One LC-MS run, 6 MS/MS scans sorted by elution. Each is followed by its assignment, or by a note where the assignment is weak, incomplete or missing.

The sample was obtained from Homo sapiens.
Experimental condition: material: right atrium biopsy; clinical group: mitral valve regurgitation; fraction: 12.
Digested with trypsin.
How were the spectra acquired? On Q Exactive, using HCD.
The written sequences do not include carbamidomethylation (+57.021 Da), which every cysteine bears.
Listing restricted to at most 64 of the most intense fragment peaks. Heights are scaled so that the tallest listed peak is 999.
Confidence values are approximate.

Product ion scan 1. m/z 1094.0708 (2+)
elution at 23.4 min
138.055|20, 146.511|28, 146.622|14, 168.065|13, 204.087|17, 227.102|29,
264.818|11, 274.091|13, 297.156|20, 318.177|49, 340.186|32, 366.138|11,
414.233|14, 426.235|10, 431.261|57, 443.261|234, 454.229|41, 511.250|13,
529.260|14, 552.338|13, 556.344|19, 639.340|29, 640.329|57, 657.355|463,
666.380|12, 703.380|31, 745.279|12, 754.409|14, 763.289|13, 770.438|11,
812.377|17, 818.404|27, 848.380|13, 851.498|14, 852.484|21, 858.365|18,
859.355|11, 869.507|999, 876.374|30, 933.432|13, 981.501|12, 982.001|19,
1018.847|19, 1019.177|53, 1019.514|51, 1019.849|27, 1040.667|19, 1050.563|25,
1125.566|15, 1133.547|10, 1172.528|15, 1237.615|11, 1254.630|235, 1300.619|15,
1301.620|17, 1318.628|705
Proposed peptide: no reliable match
Observed mass: 2186.127 Da

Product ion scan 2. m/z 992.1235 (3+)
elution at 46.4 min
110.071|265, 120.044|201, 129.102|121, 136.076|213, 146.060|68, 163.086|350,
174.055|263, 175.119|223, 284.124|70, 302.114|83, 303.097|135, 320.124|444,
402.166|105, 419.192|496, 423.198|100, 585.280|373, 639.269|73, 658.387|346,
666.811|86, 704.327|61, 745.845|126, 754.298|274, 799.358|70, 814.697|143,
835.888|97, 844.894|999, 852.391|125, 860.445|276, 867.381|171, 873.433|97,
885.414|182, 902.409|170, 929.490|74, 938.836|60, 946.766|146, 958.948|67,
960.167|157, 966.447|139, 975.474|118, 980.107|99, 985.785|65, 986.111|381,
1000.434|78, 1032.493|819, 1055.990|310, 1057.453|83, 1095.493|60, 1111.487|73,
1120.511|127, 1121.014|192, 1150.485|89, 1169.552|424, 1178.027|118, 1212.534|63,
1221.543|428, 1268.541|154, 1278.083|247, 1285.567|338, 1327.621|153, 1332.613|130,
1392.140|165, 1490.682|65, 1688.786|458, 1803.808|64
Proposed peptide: unidentified
Observed mass: 2973.349 Da

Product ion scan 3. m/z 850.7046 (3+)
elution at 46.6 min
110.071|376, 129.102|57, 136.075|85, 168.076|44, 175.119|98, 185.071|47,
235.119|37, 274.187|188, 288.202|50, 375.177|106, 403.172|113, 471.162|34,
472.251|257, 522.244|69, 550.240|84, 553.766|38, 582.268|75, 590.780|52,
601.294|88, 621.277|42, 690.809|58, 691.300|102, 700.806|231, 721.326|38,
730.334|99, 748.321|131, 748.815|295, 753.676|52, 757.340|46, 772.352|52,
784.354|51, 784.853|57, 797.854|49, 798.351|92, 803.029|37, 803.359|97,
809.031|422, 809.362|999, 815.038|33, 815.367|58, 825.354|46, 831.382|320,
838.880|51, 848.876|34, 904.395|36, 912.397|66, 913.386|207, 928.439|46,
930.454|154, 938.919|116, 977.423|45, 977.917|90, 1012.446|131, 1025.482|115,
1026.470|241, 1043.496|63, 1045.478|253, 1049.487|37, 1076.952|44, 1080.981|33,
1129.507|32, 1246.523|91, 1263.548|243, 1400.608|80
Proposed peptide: not identified
Observed mass: 2549.092 Da

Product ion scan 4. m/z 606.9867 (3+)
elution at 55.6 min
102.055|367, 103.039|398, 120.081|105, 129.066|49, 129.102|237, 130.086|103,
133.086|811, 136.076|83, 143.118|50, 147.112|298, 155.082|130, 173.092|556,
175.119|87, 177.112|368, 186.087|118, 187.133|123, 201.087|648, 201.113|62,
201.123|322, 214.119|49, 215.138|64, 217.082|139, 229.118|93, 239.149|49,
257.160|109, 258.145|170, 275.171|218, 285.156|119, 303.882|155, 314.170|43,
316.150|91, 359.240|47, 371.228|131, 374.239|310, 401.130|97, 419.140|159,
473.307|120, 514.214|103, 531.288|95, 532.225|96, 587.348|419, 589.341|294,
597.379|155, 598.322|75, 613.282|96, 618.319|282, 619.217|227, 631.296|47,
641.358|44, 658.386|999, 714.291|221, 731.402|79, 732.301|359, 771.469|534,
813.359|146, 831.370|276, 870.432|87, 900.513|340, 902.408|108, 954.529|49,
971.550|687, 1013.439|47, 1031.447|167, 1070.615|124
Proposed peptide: not identified
Observed mass: 1817.938 Da

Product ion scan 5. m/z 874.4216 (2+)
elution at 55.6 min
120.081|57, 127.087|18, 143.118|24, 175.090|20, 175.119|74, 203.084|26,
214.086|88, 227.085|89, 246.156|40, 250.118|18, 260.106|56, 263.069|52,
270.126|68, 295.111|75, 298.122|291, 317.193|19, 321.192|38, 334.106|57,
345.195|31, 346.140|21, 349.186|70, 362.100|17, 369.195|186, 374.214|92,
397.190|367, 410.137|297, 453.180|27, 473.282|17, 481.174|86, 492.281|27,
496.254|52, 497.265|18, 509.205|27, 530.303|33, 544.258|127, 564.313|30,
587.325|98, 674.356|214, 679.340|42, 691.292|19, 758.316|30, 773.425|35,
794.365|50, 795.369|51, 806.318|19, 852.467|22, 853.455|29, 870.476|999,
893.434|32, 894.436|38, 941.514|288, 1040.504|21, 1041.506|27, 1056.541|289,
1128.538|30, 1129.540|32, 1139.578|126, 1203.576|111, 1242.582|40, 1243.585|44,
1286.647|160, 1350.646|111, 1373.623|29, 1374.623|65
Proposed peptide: unknown
Observed mass: 1746.829 Da

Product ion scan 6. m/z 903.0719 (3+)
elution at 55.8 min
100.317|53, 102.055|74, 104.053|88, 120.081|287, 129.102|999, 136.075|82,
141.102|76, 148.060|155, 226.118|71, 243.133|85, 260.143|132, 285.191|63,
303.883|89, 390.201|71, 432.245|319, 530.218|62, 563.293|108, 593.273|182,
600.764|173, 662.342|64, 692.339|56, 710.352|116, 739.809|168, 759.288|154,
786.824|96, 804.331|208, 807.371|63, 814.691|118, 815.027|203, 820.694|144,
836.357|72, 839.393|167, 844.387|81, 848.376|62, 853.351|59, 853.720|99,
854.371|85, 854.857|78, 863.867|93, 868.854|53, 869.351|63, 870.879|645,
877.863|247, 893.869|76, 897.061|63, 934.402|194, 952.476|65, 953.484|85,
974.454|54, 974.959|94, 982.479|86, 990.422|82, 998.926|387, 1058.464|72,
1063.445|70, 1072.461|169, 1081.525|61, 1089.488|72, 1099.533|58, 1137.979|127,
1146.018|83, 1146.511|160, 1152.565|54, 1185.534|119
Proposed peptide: unidentified
Observed mass: 2706.194 Da